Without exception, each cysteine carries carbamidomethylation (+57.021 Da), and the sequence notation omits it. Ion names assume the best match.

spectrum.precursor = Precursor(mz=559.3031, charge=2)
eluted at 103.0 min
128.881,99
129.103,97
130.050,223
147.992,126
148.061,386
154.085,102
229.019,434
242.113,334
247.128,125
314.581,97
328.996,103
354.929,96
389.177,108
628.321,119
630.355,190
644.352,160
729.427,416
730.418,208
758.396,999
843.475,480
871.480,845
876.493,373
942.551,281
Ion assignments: y1 at 148.061; y2 at 247.128; y5 at 630.355; y6 at 729.427; y7 at 876.493; b2 at 242.113; b3 at 389.177; b5 at 644.352; b6 at 758.396; b7 at 871.480; y1-H2O at 130.050
Peptide matches:
#1 (ac)-AQFVRNLVE (prob. 0.99)
Elemental formula: C50H80N14O15
Precursor error: -1.0 ppm
Explained intensity: 65%
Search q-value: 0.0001
Protein: ATP synthase F(0) complex subunit g, mitochondrial (ATP5MG, O75964)
Residues: 2-10
Protein's organism: Homo sapiens
Observed mass: 1116.592 Da
Order not fixed by the main ion series: A1-Q2

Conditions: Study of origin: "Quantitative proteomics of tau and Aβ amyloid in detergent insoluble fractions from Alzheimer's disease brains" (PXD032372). Derived from Homo sapiens. Sample details: material: frontal cortex; clinical group: Alzheimer's disease. Peptides were generated by digestion with Lys-N. The fragmentation method was HCD, and the measurements were made on Orbitrap Eclipse.